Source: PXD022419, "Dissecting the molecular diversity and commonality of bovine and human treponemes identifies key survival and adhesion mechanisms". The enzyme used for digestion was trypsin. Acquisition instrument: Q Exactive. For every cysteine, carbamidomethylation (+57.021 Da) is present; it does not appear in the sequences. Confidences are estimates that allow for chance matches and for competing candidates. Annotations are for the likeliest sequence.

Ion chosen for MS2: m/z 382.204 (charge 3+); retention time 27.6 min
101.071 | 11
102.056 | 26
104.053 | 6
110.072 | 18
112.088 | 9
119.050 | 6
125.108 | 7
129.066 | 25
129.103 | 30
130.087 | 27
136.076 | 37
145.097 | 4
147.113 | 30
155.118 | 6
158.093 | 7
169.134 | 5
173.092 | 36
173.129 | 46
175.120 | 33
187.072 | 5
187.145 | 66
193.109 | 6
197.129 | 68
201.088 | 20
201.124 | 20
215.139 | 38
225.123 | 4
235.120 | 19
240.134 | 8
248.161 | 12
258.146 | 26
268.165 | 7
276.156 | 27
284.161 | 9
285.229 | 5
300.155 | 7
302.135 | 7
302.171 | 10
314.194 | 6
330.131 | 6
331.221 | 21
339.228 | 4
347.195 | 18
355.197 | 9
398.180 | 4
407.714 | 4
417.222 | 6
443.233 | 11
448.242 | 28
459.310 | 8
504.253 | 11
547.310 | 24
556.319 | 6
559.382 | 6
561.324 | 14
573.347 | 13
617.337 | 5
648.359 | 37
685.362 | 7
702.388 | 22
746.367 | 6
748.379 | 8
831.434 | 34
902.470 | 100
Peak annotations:
102.056  a1
112.088  R-NH3 immonium
158.093  y1-NH3
175.120  y1
215.139  a2
225.123  b2-H2O
314.194  y2-NH3
330.131  internal AEE
331.221  y2
443.233  y3-NH3
556.319  y4-NH3
573.347  y4
685.362  y5-NH3
702.388  y5
831.434  y6
902.470  y7
Match: EIAEEIERR
Conf.: almost certain, 99%
Molecular formula: C47H81N15O18
Calculated mass: 1143.5884 Da
Cleavages seen: 6 of 8
Source protein: ATP-dependent 6-phosphofructokinase (pfkA, A0A0B7GZR3)
Position in protein: 189-197
Stretches of unproven order: E1-I2, I6-E7